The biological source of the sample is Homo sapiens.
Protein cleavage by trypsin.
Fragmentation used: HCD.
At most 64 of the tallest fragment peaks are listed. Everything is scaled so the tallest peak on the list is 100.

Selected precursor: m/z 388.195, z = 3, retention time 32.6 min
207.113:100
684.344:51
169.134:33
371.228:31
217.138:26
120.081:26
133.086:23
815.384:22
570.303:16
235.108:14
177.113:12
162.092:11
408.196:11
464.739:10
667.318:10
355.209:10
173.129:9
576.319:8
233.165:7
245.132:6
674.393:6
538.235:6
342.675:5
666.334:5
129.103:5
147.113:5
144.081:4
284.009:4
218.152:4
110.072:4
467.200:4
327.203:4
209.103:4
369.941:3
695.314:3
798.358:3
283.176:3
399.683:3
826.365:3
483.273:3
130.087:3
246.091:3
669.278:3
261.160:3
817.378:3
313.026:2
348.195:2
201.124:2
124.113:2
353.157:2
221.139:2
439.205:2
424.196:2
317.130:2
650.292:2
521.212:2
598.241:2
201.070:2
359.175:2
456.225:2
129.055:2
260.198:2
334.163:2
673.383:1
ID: SFLMNSQHAK
Conf.: near certain
Mods: none
Calculated mass: 1161.5601 Da
Share of listed intensity explained: 66%
Bond coverage: 8 of 9
Protein match: N-acetylglucosamine-1-phosphotransferase subunits alpha/beta (GNPTAB, Q3T906)
Organism: Homo sapiens
Measured neutral mass: 1161.563 Da
Order not fixed by the main ion series: S1-F2
Ion assignments: y1 +K at 147.113, y2 +A at 218.152, y3 +H at 355.209, y4 +Q at 483.273, y5 +S at 570.303, y6 +N at 684.344, y6++ at 342.675, y7 +M at 815.384, y7++ at 408.196, y8++ +L at 464.739, b2 +SF at 235.108, b3 +L at 348.195, y1-H2O at 129.103, y1-NH3 at 130.087, y2-NH3 at 201.124, y6-H2O at 666.334, y6-NH3 at 667.318, y6-NH3++ at 334.163, y7-NH3 at 798.358, y7-NH3++ at 399.683, y8-NH3++ at 456.225, a2 at 207.113, internal HA at 209.103, internal LM-CO at 217.138, internal FL-CO at 233.165, internal LM at 245.132, internal MN at 246.091, internal FL at 261.160, internal SQH at 353.157, internal LMN at 359.175, internal SQHA at 424.196, internal NSQH at 467.200, Imm-H at 110.072, Imm-F at 120.081